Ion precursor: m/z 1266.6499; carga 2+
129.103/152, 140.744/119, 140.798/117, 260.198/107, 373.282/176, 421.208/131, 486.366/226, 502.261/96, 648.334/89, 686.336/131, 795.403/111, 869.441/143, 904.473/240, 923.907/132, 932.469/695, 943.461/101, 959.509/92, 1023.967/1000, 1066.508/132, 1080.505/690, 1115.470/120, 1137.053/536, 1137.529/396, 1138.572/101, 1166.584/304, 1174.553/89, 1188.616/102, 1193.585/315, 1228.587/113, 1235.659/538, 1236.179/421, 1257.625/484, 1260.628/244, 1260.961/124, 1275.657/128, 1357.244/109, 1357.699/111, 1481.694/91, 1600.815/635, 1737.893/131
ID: SIYGVQFHPEVSHTEYGDIILK
Confidence in the match: firm
Elemental formula: C117H174N28O35 | Calculated mass: 2531.2696 Da | Mass error: +6.2 ppm | Cleavages seen: 12 of 21 | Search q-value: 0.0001 | Protein match: GMP synthase [glutamine-hydrolyzing] subunit A (guaAA, Q6LXA7) | Protein positions: 156-177 | Protein's organism: Methanococcus maripaludis
Ions assigned:
129.103/152 y1-18, 140.744/119 n/a, 140.798/117 n/a, 260.198/107 y2, 373.282/176 y3, 421.208/131 b4, 486.366/226 y4, 502.261/96 b5-18, 648.334/89 b6, 686.336/131 n/a, 795.403/111 b7, 869.441/143 y15^2+, 904.473/240 a8, 923.907/132 n/a, 932.469/695 b8, 943.461/101 n/a, 959.509/92 n/a, 1023.967/1000 b18^2+, 1066.508/132 n/a, 1080.505/690 b19^2+, 1115.470/120 n/a, 1137.053/536 b20^2+, 1137.529/396 n/a, 1138.572/101 n/a, 1166.584/304 y20^2+, 1174.553/89 n/a, 1188.616/102 y10, 1193.585/315 b21^2+, 1228.587/113 n/a, 1235.659/538 n/a, 1236.179/421 n/a, 1257.625/484 b11, 1260.628/244 n/a, 1260.961/124 n/a, 1275.657/128 y11, 1357.244/109 n/a, 1357.699/111 y12-17, 1481.694/91 b13, 1600.815/635 y14, 1737.893/131 y15

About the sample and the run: Organisms in this study: Nitratidesulfovibrio vulgaris str. Hildenborough and Methanococcus maripaludis S2. The study examines how membrane proteins change when the methanogenic archaeon Methanococcus maripaludis grows in syntrophic coculture with the bacterium Desulfovibrio vulgaris. Monocultures of each partner and cocultures were grown anaerobically in CCMA medium to stationary phase, in 5 biological replicates each, and analysed by label-free proteomics. Experimental condition: treatment: monoculture; material: whole cells; medium: CCMA medium, anaerobic, 37 °C; time: stationary phase. Peptides were produced with trypsin as the protease. Peptides were fragmented with HCD and the spectra were recorded on Orbitrap Exploris 480.